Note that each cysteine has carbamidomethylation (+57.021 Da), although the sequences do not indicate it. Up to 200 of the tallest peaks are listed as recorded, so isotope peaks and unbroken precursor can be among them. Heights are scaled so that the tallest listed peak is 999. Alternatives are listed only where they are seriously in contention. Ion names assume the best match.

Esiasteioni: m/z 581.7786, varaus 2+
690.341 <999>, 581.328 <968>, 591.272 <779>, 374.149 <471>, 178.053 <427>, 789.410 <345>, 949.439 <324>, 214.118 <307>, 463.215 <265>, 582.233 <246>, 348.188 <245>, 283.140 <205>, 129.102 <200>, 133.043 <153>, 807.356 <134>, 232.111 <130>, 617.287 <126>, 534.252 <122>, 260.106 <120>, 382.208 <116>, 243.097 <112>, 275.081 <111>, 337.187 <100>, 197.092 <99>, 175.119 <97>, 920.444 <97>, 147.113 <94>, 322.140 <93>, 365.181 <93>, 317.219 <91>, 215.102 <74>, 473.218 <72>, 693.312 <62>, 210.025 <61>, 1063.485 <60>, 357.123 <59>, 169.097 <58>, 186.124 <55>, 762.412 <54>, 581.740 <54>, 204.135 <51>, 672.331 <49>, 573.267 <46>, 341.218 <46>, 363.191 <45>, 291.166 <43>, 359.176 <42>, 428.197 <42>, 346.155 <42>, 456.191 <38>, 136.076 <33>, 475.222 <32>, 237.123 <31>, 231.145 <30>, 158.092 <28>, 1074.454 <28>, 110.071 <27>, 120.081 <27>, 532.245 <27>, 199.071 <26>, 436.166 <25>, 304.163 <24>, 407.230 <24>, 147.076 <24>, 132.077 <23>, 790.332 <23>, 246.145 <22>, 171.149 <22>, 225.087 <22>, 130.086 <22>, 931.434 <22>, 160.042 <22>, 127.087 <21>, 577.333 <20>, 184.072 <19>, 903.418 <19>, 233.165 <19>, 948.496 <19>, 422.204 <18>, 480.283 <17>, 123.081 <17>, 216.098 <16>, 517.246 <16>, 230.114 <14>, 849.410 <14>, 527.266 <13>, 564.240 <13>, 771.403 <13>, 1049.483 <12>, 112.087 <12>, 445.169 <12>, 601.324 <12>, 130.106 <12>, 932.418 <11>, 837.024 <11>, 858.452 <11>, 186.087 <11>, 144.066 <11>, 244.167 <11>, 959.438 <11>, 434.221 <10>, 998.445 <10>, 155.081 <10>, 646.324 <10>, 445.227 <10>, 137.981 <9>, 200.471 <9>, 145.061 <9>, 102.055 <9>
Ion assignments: 147.113 y1; 204.135 y2; 291.166 y3; 348.188 y4; 463.215 y5; 534.252 y6; 591.272 y7; 690.341 y8; 789.410 y9; 949.439 y10; 475.222 y10^2; 1063.485 y11; 532.245 y11^2; 214.118 b2; 374.149 b3; 473.218 b4; 129.102 y1-18; 130.086 y1-17; 672.331 y8-18; 771.403 y9-18; 931.434 y10-18; 932.418 y10-17; 197.092 b2-17; 357.123 b3-17; 456.191 b4-17; 998.445 b11-18; 186.124 a2; 346.155 a3; 573.267 precursor-17^2; 145.061 internal-GS; 232.111 internal-CV-28; 260.106 internal-CV; 275.081 internal-NC; 359.176 internal-CVV; 133.043 immonium C(cam); 130.106 y1-18 13C
ID: VNCVVGAN(deam)GSGK, probability 99%
Formula: C46H79N15O18S
Calculated monoisotopic mass: 1161.5448 Da
Mass error: -1.9 ppm
Intensity explained: 56%
Bonds covered: 11 of 11
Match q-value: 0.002
Neutral mass: 1161.543 Da
Residues whose order the peaks leave open: none

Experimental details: The sample under study is from Nicotiana benthamiana. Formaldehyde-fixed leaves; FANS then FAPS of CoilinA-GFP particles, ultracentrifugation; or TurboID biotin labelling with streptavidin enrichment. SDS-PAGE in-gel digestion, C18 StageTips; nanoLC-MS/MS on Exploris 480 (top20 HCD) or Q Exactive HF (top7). Digestion was done with trypsin. These are deconvoluted peaks, so an ion of higher charge, the precursor included, can appear at its 1+ m/z.